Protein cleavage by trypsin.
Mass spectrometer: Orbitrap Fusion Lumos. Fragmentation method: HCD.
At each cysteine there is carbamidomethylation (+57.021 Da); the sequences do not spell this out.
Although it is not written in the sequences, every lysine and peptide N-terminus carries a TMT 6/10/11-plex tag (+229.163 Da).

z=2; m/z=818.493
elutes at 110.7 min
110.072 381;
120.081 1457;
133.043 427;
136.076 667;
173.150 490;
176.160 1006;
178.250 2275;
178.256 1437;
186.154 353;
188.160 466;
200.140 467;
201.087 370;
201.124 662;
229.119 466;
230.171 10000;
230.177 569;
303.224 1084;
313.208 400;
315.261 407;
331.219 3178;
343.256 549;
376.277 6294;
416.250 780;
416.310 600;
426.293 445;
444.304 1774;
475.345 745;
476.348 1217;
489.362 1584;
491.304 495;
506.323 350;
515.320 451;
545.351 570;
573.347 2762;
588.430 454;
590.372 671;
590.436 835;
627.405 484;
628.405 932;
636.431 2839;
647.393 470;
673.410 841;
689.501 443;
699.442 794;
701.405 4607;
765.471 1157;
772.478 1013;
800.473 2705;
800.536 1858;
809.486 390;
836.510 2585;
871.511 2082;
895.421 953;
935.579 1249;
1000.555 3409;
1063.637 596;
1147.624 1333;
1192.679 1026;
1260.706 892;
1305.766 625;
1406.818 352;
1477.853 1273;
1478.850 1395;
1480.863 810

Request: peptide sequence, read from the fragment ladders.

With a charge of 2+, the precursor at m/z 818.493 amounts to 1634.971 Da as a neutral molecule.

y ions, from the C-terminus, starting at water plus a proton (19.018):
y1 376.277: +357.259 = K(+229.16)
y2 489.362: +113.085 = L/I
y3 636.431: +147.069 = F
y4 765.471: +129.040 = E
y5 836.510: +71.039 = A
y6 935.579: +99.069 = V
y7 1063.637: +128.058 = Q
y8 1192.679: +129.042 = E
y9 1305.766: +113.087 = L/I
Beyond the last y ion, up to the whole peptide (MH+): 330.21 = T with the terminal +229.16

The b series is read from the N-terminus and starts from a proton (1.007):
b1 331.219: +330.212 = T with the terminal +229.16
b2 444.304: +113.085 = L/I
b3 573.347: +129.043 = E
b4 701.405: +128.058 = Q
b5 800.473: +99.068 = V
b6 871.511: +71.038 = A
b7 1000.555: +129.044 = E
b8 1147.624: +147.069 = F
b9 1260.706: +113.082 = L/I
The gap from the last b ion to the whole peptide (MH+, less water) is 357.26, which corresponds to K(+229.16)

TIEQVAEFLK matches; calculated mass 1634.965 Da. Telling L from I takes more than these masses.

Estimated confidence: very high, 99%
Labelled peaks: 376.277 -> y1, 489.362 -> y2, 636.431 -> y3, 765.471 -> y4, 836.510 -> y5, 935.579 -> y6, 1063.637 -> y7, 1192.679 -> y8, 1305.766 -> y9, 331.219 -> b1, 444.304 -> b2, 573.347 -> b3, 701.405 -> b4, 800.473 -> b5, 871.511 -> b6, 1000.555 -> b7, 1147.624 -> b8, 1260.706 -> b9, 426.293 -> b2-H2O, 303.224 -> a1, 416.310 -> a2, 545.351 -> a3, 673.410 -> a4, 772.478 -> a5, 809.486 -> prec-H2O^2+, 201.087 -> internal-AE, 120.081 -> imm(F), 230.171 -> tag ion